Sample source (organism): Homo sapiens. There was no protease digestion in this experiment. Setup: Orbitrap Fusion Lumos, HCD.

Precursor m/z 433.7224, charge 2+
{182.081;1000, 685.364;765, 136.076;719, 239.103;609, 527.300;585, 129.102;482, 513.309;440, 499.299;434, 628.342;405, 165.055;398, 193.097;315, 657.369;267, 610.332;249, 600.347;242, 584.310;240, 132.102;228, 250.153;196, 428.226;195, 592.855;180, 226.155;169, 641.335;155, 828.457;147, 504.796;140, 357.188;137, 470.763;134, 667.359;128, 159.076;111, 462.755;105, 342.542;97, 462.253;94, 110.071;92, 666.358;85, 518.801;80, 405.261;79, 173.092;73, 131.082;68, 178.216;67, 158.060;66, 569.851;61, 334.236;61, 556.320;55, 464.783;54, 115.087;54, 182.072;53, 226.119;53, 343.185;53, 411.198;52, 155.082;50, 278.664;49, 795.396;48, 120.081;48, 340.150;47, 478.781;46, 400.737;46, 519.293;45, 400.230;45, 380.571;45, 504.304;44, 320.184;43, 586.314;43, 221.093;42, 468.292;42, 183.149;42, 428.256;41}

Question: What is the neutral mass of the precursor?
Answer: The calculation (m/z − 1.00728) × 2 returns 865.430 Da.

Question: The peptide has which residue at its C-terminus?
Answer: Tyrosine, Y.

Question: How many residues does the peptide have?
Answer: The peptide has 8 residues.

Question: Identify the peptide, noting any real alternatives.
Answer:
#1 AERAVTGY, secure

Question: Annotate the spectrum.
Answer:
  182.081 y1
  239.103 y2
  340.150 y3
  666.358 y6
  795.396 y7
  357.188 b3
  428.226 b4
  628.342 b6
  685.364 b7
  343.185 b7^2+
  221.093 y2-H2O
  411.198 b4-NH3
  610.332 b6-H2O
  667.359 b7-H2O
  173.092 a2
  400.230 a4
  600.347 a6
  657.369 a7
  131.082 TG-CO internal
  159.076 TG internal
  136.076 immonium Y

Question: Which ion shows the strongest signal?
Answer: The ion y1 accounts for m/z 182.081: the last residue (Y), charge 1+.